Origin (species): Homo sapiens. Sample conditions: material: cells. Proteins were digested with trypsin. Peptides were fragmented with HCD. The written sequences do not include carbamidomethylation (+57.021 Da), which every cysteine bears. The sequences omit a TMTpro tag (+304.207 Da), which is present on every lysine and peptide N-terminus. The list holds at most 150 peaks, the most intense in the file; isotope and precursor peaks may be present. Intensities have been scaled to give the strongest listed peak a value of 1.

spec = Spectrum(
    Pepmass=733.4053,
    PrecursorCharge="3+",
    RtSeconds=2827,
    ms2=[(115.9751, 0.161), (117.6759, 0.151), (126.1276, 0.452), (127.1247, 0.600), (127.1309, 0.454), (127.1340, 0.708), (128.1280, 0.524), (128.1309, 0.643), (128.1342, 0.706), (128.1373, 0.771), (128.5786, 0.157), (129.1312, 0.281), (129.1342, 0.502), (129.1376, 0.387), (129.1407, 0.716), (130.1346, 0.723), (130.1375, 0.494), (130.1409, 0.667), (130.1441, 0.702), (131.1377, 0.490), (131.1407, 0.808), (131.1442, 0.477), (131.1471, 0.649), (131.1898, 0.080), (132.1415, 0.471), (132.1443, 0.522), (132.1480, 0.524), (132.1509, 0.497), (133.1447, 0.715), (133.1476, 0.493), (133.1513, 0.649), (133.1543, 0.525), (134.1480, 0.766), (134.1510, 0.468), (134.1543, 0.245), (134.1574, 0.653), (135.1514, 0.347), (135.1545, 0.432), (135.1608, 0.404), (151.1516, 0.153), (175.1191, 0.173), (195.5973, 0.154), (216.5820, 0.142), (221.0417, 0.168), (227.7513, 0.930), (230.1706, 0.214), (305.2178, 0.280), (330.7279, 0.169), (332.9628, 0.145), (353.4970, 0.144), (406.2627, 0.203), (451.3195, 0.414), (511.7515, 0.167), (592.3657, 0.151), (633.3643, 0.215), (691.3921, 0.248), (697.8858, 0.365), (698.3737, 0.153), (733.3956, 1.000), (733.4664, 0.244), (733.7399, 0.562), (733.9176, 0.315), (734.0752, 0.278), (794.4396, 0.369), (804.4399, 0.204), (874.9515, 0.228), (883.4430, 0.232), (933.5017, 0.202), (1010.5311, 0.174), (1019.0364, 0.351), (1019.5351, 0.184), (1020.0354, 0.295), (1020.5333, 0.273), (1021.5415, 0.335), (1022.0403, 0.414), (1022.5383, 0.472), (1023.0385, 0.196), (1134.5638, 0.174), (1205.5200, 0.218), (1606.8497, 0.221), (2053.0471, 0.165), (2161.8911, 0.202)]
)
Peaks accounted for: {"451.3195": "y1", "794.4396": "y4", "633.3643": "y8++", "697.8858": "y9++", "1606.8497": "y11", "406.2627": "b1", "592.3657": "b3", "804.4399": "b5", "126.1276": "reporter", "127.1247": "reporter", "127.1309": "reporter", "127.1340": "reporter", "128.1280": "reporter", "128.1309": "reporter", "128.1342": "reporter", "128.1373": "reporter", "129.1312": "reporter", "129.1342": "reporter", "129.1376": "reporter", "129.1407": "reporter", "130.1346": "reporter", "130.1375": "reporter", "130.1409": "reporter", "130.1441": "reporter", "131.1377": "reporter", "131.1407": "reporter", "131.1442": "reporter", "131.1471": "reporter", "132.1415": "reporter", "132.1443": "reporter", "132.1480": "reporter", "132.1509": "reporter", "133.1447": "reporter", "133.1476": "reporter", "133.1513": "reporter", "133.1543": "reporter", "134.1480": "reporter", "134.1510": "reporter", "134.1543": "reporter", "134.1574": "reporter", "135.1514": "reporter", "135.1545": "reporter", "135.1608": "reporter"}
Sequence: TVSPDEITTRPMDK [strong]
PTMs: only the fixed ones
Formula: C82[13C]14H162N20[15N]4O31S
Precursor error: +1.4 ppm
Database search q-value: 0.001
Protein's organism: Homo sapiens
Residues the ladder does not order: V2-S3, P4-D5, I7-R10, P11-D13